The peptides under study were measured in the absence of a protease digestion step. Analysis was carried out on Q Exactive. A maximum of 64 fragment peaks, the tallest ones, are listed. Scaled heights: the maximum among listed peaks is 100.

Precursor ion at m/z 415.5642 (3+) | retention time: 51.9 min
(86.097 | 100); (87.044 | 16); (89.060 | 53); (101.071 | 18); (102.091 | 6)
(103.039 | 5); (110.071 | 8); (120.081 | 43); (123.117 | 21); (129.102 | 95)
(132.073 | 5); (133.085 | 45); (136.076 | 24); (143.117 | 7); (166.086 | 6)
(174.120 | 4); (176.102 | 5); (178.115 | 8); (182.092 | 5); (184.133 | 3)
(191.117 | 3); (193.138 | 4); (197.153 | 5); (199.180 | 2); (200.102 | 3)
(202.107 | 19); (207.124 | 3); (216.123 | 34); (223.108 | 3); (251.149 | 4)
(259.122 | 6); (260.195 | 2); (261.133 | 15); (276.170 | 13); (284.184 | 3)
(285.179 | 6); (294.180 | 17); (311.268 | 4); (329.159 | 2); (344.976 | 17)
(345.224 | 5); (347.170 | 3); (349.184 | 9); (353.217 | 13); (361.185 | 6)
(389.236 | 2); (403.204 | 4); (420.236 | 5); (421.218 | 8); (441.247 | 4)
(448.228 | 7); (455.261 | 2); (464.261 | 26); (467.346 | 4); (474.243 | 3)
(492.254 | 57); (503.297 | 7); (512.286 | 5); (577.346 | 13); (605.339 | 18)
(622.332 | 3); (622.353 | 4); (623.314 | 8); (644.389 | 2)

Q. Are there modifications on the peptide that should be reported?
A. No, none to report.

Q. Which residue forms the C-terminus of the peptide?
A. F, that is, phenylalanine.

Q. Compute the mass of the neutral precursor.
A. Neutral mass: 1243.671 Da; formula: (m/z − 1.00728) × 3.

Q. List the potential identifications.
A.
#1 RYTALQAFKF | near certain

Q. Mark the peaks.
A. [(86.097, "immonium L/I"), (101.071, "immonium Q"), (120.081, "immonium F"), (136.076, "immonium Y"), (166.086, "y1"), (202.107, "b3-H2O^2"), (276.170, "y2-H2O"), (294.180, "y2"), (347.170, "int QAF"), (403.204, "b3-H2O"), (421.218, "b3"), (441.247, "y3"), (464.261, "a4"), (474.243, "b4-H2O"), (492.254, "b4"), (512.286, "y4"), (577.346, "a5"), (605.339, "b5"), (623.314, "y5-NH3")]

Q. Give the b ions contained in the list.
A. b3, b4 and b5.

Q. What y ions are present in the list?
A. y1, y2, y3 and y4.

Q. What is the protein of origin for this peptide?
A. E3 ubiquitin-protein ligase UBR2 (UBR2, Q8IWV8), residues 462 to 471.